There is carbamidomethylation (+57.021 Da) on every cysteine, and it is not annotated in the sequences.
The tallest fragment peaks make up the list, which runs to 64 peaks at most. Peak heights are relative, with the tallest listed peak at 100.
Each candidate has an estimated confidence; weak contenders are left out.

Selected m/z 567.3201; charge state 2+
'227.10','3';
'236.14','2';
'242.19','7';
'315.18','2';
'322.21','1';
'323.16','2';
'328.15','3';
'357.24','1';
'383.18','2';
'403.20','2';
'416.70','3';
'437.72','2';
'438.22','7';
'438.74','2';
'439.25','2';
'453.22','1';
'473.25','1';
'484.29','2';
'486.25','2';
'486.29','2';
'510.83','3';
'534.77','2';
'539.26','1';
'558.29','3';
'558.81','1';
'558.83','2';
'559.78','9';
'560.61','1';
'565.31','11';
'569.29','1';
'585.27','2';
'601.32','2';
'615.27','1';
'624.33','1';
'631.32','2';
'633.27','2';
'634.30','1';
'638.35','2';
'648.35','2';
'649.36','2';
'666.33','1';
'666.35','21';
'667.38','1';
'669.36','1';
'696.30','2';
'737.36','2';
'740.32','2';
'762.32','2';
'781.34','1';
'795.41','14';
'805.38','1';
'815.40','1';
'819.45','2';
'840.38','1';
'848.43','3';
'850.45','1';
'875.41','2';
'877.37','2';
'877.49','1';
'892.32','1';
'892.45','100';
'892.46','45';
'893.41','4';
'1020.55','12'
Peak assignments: 565.31 -> y4, 666.35 -> y5, 795.41 -> y6, 892.45 -> y7, 1020.55 -> y8, 242.19 -> b2, 648.35 -> y5-H2O, 437.72 -> y7-H2O²⁺, 438.22 -> y7-NH3²⁺, 322.21 -> b3-NH3, 558.81 -> prec-NH3²⁺, 227.10 -> internal-PE, 328.15 -> internal-PET
Interpretation: LKPETINYR
Chance of being right: 0.99
Mods: none
Molecular formula: C51H84N14O15
Monoisotopic mass: 1132.6241 Da
Precursor error: +1.4 ppm
Intensity explained: 56%
Cleavages seen: 5 of 8
Protein match: DNA-directed RNA polymerase subunit beta' (rpoC, A5FIJ4)
Residues: 39-47
Cleavage: one end was not made by the enzyme

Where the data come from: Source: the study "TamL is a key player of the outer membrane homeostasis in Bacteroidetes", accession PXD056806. Material from Flavobacterium johnsoniae was analysed. Recorded for this sample: medium: CYE medium. Digestion of the proteins employed trypsin. What were the spectra measured on? timsTOF Pro.